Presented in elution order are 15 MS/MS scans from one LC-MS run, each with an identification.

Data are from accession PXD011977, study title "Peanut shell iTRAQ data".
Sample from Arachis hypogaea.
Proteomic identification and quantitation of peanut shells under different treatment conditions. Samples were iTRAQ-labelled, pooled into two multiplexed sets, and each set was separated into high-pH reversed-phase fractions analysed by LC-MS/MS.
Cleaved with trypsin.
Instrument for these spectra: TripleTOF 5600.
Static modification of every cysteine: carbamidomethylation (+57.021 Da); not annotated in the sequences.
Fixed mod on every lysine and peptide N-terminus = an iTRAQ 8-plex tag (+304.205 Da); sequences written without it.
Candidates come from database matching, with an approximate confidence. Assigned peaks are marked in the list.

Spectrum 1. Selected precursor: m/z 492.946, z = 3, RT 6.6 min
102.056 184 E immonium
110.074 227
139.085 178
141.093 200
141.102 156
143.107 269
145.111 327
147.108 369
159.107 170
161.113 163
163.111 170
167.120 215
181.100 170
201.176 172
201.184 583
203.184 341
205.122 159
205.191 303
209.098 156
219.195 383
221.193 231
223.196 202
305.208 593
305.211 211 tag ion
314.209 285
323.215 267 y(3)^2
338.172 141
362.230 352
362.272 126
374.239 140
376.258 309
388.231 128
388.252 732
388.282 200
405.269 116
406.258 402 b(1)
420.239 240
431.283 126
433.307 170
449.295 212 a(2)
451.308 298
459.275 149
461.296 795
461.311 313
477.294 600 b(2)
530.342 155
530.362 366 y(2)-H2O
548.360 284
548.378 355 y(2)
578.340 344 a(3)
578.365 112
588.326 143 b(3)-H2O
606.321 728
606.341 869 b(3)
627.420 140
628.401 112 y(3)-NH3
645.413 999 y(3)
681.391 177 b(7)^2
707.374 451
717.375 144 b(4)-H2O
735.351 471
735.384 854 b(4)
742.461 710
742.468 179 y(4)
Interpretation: TAEEPPKP, 0.99
Monoisotopic mass: 1475.8445 Da
From protein: Plasma membrane-associated cation-binding protein (Ahy_B04g070361, A0A444ZGE9)
Protein's organism: Arachis hypogaea
Measured neutral mass: 1475.816 Da
Residues the ladder does not order: none

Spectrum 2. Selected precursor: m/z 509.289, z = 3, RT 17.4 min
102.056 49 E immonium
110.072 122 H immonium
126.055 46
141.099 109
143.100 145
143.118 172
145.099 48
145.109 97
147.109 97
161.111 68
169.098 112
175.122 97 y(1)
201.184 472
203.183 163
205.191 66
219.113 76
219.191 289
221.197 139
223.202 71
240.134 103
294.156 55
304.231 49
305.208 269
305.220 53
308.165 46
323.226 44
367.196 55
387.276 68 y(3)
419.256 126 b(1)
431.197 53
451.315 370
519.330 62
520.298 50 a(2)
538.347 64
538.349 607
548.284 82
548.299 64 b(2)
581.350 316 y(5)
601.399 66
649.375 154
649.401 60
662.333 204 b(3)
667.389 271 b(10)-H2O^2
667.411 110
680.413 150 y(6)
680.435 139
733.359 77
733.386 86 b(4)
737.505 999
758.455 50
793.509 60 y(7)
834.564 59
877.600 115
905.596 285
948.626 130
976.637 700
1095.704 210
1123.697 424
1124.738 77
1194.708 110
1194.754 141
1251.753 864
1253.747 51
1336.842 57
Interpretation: NENALVGHLVR, 0.99
Monoisotopic mass: 1524.8679 Da
Measured neutral mass: 1524.845 Da
Residues the ladder does not order: G7-H8, L9-V10

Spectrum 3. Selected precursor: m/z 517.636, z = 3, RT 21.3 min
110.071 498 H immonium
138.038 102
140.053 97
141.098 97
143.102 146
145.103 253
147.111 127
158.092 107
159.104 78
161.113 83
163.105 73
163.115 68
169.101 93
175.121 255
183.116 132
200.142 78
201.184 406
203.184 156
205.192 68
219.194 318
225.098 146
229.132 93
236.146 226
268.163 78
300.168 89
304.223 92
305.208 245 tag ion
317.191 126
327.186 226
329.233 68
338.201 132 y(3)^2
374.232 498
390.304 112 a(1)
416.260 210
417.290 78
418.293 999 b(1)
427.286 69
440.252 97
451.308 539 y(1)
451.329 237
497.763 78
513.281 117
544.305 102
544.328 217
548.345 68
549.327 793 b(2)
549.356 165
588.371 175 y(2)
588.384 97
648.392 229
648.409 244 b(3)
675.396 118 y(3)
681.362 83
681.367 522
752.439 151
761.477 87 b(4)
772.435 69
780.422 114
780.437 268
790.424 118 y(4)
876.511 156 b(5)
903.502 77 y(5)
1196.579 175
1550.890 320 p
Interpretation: IMVLDSHK, 0.99
Monoisotopic mass: 1549.9112 Da
Measured neutral mass: 1549.886 Da
Residues the ladder does not order: none

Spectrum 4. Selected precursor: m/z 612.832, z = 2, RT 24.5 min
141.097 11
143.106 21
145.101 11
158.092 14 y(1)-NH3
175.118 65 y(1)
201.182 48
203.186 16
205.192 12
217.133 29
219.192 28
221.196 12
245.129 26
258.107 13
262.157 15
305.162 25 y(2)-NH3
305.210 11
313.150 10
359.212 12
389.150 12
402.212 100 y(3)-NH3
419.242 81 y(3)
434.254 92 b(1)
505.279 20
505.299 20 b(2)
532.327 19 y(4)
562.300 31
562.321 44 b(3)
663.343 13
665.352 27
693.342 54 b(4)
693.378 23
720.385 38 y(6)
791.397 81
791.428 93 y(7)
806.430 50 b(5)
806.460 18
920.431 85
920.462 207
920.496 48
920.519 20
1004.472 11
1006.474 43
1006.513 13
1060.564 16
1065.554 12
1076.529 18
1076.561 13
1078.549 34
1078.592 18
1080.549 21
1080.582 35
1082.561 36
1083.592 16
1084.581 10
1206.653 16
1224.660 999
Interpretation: EAGMIPFR, 0.99
Monoisotopic mass: 1223.6639 Da
Measured neutral mass: 1223.649 Da
Residues the ladder does not order: P6-F7

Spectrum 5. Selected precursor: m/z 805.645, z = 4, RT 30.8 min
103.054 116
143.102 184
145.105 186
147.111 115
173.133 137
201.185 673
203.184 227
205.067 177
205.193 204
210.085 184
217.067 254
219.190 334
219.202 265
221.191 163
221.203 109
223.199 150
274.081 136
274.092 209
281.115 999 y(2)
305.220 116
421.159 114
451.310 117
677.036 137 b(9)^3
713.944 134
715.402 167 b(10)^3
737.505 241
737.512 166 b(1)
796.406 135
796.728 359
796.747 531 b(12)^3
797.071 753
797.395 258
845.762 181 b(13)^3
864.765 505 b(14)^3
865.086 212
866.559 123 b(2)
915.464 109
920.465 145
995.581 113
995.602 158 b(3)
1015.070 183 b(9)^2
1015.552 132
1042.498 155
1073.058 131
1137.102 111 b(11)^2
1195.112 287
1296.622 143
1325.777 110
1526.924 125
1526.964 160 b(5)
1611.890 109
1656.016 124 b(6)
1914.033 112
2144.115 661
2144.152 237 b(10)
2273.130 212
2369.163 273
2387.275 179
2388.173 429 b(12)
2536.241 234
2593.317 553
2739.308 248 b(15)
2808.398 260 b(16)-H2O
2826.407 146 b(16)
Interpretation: KEEKVEEEDDEDFGM(ox)SLFD, 0.99
Monoisotopic mass: 3218.5581 Da
From protein: 60S acidic ribosomal protein P3 (Ahy_A10g050391, A0A445B993)
Protein's organism: Arachis hypogaea
Measured neutral mass: 3218.551 Da
Residues the ladder does not order: K4-V5, E7-D9, F18-D19

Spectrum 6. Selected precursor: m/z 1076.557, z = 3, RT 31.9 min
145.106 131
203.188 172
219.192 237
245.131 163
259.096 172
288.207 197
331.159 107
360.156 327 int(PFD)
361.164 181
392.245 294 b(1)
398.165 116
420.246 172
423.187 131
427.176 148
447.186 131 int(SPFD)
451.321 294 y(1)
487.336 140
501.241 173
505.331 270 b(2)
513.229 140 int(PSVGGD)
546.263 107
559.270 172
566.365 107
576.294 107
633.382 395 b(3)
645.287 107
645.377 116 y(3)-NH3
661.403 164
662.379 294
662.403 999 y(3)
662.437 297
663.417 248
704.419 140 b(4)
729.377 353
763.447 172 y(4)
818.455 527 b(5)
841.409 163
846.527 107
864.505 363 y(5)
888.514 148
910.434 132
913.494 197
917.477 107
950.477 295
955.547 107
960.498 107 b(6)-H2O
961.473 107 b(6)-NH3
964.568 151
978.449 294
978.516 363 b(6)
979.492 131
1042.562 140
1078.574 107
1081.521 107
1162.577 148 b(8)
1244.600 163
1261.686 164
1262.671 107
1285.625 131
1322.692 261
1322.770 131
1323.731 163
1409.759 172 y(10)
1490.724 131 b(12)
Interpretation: SLQANCPSVGGDTNLSPFDVTTPNK, 0.99
Monoisotopic mass: 3226.6390 Da
Measured neutral mass: 3226.649 Da
Residues the ladder does not order: P7-S8, V9-D12, T13-L15, S16-V20, P23-N24

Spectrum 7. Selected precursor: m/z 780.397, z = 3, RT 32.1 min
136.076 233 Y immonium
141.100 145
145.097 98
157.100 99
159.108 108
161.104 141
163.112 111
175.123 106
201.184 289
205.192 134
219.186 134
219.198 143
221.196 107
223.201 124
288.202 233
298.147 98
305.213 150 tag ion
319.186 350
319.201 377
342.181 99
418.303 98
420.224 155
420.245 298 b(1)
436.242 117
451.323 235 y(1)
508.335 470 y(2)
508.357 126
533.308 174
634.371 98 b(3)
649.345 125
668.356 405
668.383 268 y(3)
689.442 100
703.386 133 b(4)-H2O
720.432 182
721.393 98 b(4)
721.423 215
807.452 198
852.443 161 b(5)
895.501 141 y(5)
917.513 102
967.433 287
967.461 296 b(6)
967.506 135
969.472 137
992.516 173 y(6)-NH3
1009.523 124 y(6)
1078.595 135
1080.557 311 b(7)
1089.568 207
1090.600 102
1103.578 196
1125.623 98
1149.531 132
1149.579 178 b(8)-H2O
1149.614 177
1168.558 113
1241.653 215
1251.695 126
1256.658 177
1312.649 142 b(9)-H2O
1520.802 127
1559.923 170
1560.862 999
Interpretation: DLTSMDLSYNNLCGK, 0.99
Monoisotopic mass: 2338.1758 Da
Measured neutral mass: 2338.169 Da
Residues the ladder does not order: L2-T3, S8-Y9, N11-L12

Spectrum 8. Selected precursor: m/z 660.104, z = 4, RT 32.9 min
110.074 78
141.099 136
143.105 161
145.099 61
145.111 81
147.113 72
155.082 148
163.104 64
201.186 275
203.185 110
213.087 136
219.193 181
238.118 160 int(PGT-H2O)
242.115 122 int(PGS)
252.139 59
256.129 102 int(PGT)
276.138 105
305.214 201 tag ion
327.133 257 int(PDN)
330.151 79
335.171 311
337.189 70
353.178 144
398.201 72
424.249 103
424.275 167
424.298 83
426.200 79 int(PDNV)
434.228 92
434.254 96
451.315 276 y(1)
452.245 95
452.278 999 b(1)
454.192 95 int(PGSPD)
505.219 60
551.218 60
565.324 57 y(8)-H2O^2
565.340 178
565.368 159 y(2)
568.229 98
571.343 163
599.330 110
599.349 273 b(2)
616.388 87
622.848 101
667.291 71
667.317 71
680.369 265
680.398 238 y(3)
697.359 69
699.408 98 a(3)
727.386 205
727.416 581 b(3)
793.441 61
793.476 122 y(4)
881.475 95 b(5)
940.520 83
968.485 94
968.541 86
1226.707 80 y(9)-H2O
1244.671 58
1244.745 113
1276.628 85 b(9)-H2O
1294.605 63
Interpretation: FFQPGSPDNVPPGTVIDNK, 0.90
Monoisotopic mass: 2636.4060 Da
From protein: Protein argonaute (Ahy_A07g031552, A0A445C479)
Protein's organism: Arachis hypogaea
Measured neutral mass: 2636.387 Da
Residues the ladder does not order: P4-G5, S6-V15

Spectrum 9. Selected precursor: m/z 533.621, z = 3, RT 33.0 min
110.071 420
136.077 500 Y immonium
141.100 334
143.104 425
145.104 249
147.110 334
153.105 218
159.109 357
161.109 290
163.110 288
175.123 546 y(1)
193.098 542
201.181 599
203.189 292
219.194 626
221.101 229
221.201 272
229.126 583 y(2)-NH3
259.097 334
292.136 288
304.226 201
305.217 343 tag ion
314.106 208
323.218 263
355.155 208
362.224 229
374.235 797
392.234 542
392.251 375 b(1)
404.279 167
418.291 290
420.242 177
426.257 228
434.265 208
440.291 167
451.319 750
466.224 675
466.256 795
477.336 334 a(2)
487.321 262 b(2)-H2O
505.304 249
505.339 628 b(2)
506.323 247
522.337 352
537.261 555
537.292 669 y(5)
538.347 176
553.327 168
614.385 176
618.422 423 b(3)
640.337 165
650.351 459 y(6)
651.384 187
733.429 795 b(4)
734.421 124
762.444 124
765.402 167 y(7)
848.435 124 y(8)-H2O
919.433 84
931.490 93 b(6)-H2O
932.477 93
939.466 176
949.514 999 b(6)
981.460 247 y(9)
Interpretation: SLLDTDLAGYAR, 0.98
Monoisotopic mass: 1597.8618 Da
Measured neutral mass: 1597.841 Da
Residues the ladder does not order: A8-A11

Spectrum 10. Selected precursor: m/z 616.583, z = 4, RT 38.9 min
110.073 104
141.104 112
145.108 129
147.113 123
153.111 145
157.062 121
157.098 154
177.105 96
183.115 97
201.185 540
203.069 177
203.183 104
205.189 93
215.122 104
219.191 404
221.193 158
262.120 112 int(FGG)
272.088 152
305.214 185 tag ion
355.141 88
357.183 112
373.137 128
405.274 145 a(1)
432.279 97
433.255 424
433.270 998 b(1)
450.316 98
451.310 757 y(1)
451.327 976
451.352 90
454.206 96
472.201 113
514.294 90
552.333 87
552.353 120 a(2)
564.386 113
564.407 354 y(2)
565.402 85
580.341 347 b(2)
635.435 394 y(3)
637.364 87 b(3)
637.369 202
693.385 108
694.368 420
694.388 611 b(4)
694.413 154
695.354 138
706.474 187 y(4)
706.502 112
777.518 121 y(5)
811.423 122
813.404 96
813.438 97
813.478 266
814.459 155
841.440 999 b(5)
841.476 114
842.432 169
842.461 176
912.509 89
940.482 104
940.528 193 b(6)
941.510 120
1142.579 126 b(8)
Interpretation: QFGGFVSDSTVGAEAAALK, 0.99
Monoisotopic mass: 2462.3267 Da
Measured neutral mass: 2462.303 Da
Residues the ladder does not order: S7-D8, S9-E14

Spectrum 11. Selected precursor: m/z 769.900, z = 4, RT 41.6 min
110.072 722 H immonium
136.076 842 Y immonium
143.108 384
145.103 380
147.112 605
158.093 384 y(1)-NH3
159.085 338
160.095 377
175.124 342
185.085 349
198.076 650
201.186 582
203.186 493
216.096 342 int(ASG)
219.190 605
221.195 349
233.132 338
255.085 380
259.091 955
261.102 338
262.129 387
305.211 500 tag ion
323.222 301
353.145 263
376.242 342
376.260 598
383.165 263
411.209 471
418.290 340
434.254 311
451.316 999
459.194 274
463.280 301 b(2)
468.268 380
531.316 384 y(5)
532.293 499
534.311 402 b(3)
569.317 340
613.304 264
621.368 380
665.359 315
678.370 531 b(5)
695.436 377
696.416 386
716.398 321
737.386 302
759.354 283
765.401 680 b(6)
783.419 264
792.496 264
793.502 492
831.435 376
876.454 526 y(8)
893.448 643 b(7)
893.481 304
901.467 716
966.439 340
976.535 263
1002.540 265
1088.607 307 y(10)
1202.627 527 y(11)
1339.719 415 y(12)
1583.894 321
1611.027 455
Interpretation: ASASGSQLGPSEVYVHNLVTEDGLVSR, 0.90
Monoisotopic mass: 3075.5780 Da
Measured neutral mass: 3075.571 Da
Residues the ladder does not order: A1-S2, S4-G5, L8-V15, L18-V19, T20-D22, G23-R27

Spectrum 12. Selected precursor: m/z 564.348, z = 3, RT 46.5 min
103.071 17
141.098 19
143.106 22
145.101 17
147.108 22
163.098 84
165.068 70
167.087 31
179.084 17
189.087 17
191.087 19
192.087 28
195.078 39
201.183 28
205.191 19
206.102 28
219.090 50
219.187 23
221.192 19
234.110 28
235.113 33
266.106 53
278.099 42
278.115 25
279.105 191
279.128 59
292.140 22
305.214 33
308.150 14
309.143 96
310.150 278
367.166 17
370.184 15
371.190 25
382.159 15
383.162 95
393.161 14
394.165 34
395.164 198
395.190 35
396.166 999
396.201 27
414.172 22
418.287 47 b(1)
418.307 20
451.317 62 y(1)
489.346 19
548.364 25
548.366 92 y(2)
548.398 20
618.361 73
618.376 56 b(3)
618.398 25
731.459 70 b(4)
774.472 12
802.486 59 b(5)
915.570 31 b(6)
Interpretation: LAELALIDPK, 0.90
Monoisotopic mass: 1690.0490 Da
Measured neutral mass: 1690.022 Da
Residues the ladder does not order: A2-E3, I7-D8

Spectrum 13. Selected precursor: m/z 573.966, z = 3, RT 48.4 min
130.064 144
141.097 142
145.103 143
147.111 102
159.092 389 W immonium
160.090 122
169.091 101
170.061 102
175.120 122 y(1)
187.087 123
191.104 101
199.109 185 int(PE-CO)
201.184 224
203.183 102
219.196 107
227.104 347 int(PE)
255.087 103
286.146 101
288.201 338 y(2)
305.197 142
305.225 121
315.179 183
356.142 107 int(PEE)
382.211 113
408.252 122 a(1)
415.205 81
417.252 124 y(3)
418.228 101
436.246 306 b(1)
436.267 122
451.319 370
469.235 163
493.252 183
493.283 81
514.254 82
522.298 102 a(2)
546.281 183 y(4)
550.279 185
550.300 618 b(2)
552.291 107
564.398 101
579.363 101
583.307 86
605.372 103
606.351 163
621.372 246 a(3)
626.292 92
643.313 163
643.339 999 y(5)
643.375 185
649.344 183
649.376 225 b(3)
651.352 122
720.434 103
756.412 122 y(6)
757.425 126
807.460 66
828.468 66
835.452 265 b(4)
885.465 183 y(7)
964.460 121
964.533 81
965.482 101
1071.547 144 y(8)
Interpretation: MNVWEIPEELR, 0.99
Monoisotopic mass: 1718.8968 Da
From protein: Calcineurin-like phosphoesterase domain-containing protein (Ahy_A02g005594, A0A445E7C4)
Protein's organism: Arachis hypogaea
Measured neutral mass: 1718.876 Da
Residues the ladder does not order: none

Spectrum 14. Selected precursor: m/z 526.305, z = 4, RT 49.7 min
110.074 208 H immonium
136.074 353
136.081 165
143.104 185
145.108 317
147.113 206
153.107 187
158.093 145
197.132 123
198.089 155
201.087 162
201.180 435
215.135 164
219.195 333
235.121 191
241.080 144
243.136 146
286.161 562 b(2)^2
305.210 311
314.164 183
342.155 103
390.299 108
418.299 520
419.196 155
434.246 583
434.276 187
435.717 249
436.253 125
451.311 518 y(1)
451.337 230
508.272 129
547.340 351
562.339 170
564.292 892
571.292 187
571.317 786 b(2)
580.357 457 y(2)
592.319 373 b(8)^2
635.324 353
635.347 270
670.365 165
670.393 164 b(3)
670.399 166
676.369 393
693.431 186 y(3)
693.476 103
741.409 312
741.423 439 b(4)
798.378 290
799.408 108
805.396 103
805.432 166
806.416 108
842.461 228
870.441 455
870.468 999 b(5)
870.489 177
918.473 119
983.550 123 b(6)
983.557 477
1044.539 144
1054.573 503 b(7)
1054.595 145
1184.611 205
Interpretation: EHVAEIAELLLEK, 0.99
Monoisotopic mass: 2101.2244 Da
Measured neutral mass: 2101.191 Da
Residues the ladder does not order: E1-H2

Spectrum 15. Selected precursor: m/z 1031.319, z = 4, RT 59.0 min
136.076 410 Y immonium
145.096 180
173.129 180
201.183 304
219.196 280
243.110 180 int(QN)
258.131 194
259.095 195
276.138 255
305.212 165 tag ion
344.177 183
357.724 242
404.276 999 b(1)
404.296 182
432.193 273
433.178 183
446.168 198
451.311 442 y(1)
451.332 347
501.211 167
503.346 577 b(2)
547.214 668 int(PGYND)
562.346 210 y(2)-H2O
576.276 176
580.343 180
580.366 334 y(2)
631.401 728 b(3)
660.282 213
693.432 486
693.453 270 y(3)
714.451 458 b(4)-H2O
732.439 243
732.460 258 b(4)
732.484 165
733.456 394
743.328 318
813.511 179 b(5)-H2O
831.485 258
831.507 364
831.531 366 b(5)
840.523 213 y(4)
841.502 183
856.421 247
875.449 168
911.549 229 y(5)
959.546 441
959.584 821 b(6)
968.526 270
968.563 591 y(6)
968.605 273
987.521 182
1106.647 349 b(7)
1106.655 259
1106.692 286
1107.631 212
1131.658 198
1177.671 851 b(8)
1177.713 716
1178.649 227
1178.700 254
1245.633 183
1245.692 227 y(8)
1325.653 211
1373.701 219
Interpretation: VVQTVQFAPGYNDLTLLSQTVGLQNYGAFLEK, 0.90
Monoisotopic mass: 4121.2299 Da
From protein: Beta-galactosidase (Ahy_B03g068786, A0A445AAT1)
Protein's organism: Arachis hypogaea
Measured neutral mass: 4121.247 Da
Residues the ladder does not order: P9-Q24, N25-Y26